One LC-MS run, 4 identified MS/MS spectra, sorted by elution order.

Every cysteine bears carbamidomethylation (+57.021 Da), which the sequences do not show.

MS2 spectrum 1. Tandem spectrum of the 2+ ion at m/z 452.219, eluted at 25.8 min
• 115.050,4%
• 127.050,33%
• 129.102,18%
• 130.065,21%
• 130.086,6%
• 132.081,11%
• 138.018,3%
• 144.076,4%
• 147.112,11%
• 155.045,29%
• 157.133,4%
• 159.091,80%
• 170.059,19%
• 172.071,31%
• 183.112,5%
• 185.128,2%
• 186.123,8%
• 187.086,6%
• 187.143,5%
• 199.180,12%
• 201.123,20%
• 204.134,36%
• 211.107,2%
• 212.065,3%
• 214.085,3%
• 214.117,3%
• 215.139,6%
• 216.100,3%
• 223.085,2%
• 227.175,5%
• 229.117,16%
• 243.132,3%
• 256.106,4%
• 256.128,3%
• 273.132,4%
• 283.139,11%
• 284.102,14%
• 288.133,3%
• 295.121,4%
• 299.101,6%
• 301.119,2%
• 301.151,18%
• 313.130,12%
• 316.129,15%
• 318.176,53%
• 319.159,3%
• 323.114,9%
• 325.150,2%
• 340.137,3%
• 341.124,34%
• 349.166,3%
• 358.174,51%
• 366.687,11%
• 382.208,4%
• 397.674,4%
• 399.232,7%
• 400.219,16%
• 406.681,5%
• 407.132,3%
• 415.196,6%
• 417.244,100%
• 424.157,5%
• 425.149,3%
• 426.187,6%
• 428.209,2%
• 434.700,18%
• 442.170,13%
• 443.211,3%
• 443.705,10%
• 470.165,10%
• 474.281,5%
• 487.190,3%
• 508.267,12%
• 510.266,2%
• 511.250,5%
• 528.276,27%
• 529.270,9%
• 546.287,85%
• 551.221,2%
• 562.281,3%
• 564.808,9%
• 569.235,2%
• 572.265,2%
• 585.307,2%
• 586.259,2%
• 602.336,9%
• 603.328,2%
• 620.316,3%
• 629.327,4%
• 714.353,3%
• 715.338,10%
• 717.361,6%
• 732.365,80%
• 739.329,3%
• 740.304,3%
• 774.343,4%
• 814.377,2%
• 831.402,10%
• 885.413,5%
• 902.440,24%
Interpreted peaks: 129.10: y1-H2O | 130.09: y1-NH3 | 144.08: a2 | 147.11: y1 | 155.05: b2-NH3 | 159.09: imm(W) | 172.07: b2 | 186.12: y2-H2O | 201.12: int(EV-CO) | 204.13: y2 | 211.11: int(EV-H2O) | 214.12: int(VN) | 229.12: int(EV) | 288.13: int(WE-CO) | 301.15: y3-NH3 | 316.13: int(WE) | 318.18: y3 | 340.14: b3-H2O | 341.12: b3-NH3 | 358.17: y6-NH3^2+ | 366.69: y6^2+ | 399.23: y4-H2O | 400.22: y4-NH3 | 415.20: y7-NH3^2+ | 417.24: y4 | 443.21: p-H2O^2+ | 443.71: p-NH3^2+ | 470.17: b4-NH3 | 487.19: b4 | 528.28: y5-H2O | 546.29: y5 | 569.24: b5-NH3 | 586.26: b5 | 714.35: y6-H2O | 715.34: y6-NH3 | 732.37: y6 | 740.30: b7-NH3
Match: GNWEVNGK (confidence 99%)
Neutral mass: 902.423 Da

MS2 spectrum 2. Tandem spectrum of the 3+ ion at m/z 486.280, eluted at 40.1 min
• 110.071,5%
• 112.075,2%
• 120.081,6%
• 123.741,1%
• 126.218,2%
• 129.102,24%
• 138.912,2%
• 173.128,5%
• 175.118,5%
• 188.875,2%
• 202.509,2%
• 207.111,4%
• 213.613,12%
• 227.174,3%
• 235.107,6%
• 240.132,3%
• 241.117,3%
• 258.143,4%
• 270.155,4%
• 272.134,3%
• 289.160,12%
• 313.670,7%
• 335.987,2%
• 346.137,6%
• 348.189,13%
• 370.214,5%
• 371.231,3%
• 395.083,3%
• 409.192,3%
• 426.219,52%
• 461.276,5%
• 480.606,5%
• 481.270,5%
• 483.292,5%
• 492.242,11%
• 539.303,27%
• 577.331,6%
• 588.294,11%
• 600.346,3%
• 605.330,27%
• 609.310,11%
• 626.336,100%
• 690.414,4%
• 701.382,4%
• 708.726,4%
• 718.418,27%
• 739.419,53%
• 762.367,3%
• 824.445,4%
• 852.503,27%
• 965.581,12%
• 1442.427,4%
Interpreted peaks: 110.07: imm(H) | 120.08: imm(F) | 175.12: y1 | 207.11: int(SF-CO) | 213.61: y3^2+ | 227.17: int(LL) | 235.11: int(SF) | 240.13: b2-H2O | 241.12: b2-NH3 | 258.14: b2 | 270.16: y4^2+ | 272.13: y2-NH3 | 289.16: y2 | 313.67: y5^2+ | 348.19: int(SFL) | 370.21: y6^2+ | 409.19: y3-NH3 | 426.22: y3 | 461.28: int(SFLL) | 480.61: p-NH3^3+ | 483.29: y8^2+ | 492.24: b4 | 539.30: y4 | 577.33: a5 | 588.29: b5-NH3 | 600.35: y10^2+ | 605.33: b5 | 609.31: y5-NH3 | 626.34: y5 | 690.41: a6 | 701.38: b6-NH3 | 718.42: b6 | 739.42: y6 | 852.50: y7 | 965.58: y8
Match: KESFLLLSLHNR (confidence 99%)
Neutral mass: 1455.818 Da

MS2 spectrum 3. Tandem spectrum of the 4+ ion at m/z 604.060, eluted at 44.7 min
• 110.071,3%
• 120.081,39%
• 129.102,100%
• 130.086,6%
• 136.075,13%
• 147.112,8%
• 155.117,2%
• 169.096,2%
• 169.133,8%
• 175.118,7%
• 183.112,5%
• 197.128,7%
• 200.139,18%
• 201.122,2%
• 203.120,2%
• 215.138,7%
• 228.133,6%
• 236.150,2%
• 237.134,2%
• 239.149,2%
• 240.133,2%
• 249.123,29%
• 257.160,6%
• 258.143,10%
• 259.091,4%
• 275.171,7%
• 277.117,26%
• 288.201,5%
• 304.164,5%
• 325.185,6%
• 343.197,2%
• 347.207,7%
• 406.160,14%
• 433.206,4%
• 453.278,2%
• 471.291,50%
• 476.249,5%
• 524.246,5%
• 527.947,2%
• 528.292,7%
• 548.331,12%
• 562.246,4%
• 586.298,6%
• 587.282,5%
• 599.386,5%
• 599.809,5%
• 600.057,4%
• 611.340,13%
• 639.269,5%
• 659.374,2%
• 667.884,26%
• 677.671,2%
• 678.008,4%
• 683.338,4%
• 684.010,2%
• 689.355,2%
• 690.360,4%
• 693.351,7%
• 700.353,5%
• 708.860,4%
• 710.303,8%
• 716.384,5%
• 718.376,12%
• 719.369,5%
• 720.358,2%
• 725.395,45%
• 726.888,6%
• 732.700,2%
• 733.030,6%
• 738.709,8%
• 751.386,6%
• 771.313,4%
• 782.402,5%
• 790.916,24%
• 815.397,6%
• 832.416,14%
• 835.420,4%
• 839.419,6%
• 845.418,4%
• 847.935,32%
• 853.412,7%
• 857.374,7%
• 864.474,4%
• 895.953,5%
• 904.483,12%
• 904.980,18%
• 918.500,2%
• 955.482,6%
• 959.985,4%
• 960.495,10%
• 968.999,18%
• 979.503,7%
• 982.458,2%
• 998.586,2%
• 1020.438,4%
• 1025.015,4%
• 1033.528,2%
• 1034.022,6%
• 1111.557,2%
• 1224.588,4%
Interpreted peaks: 120.08: imm(F) | 129.10: y1-H2O | 130.09: y1-NH3 | 147.11: y1 | 169.13: int(PV-CO) | 183.11: b2-NH3 | 197.13: int(PV) | 200.14: b2 | 228.13: int(LN) | 236.15: y4^2+ | 249.12: int(FE-CO) | 257.16: y2-H2O | 258.14: y2-NH3 | 259.09: int(EE) | 275.17: y2 | 277.12: int(FE) | 325.19: int(PVQ) | 347.21: b3 | 406.16: int(FEE) | 453.28: y4-H2O | 471.29: y4 | 476.25: b4 | 587.28: b5-H2O | 599.39: y5 | 611.34: y10^2+ | 659.37: y11-NH3^2+ | 667.88: y11^2+ | 689.36: y17^3+ | 716.38: y12-H2O^2+ | 718.38: b6 | 725.40: y12^2+ | 782.40: y13-NH3^2+ | 790.92: y13^2+ | 815.40: b7-NH3 | 832.42: b7 | 839.42: y14-NH3^2+ | 847.94: y14^2+ | 904.48: y15^2+ | 904.98: y15^2+ iso1 | 918.50: y8 | 960.50: y16-NH3^2+ | 969.00: y16^2+ | 1025.02: y17-NH3^2+ | 1033.53: y17^2+ | 1034.02: y17^2+ iso1
Match: AKFEELNMDLFRSTMKPVQK via the M+1 peak (confidence 90%)
From protein: Endoplasmic reticulum chaperone BiP (HSPA5, P11021)
Species: Homo sapiens
Neutral mass: 2412.211 Da (M+1 peak)

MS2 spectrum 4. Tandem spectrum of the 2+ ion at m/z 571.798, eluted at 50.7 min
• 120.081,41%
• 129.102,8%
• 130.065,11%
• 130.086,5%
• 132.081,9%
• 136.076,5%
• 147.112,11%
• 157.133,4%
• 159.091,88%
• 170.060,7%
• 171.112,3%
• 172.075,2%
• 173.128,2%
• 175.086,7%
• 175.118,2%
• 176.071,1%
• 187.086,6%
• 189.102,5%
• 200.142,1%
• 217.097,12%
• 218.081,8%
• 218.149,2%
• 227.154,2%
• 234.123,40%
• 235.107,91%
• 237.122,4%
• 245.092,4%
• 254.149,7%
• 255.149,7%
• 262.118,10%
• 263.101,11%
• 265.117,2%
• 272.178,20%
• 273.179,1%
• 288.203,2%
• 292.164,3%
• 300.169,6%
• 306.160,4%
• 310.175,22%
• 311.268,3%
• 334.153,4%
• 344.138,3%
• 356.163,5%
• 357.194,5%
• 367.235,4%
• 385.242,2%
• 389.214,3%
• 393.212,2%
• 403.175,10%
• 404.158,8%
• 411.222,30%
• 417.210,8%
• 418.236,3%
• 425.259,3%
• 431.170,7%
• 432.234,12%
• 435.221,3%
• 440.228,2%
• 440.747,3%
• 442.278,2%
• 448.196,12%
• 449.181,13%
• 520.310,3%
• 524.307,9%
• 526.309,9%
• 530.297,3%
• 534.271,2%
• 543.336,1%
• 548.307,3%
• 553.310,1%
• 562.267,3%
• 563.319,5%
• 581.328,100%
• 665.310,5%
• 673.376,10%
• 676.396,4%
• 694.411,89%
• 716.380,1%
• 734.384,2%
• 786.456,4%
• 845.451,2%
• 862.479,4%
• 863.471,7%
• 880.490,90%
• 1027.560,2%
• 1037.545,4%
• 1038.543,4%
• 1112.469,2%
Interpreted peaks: 120.08: imm(F) | 129.10: y1-H2O | 130.09: y1-NH3 | 136.08: imm(Y) | 147.11: y1 | 159.09: imm(W) | 171.11: int(IG) | 235.11: a2 | 237.12: int(TY-CO) | 245.09: b2-H2O | 263.10: b2 | 265.12: int(TY) | 292.16: y2-H2O | 300.17: int(WI) | 306.16: int(FW-CO) | 310.18: y2 | 334.15: int(FW) | 357.19: int(WIG) | 385.24: int(IGLT) | 393.21: y3-H2O | 411.22: y3 | 431.17: b3-H2O | 432.23: y7-NH3^2+ | 435.22: int(GLTY) | 440.75: y7^2+ | 449.18: b3 | 524.31: y4 | 534.27: a4 | 562.27: b4 | 563.32: y5-H2O | 581.33: y5 | 676.40: y6-H2O | 694.41: y6 | 862.48: y7-H2O | 863.47: y7-NH3 | 880.49: y7 | 1027.56: y8
Match: N(deam)FWIGLTYK (confidence 99%)
Neutral mass: 1141.581 Da

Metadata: Taxonomy: Homo sapiens. Proteolytic enzyme: trypsin. Tandem mass spectra were obtained by HCD.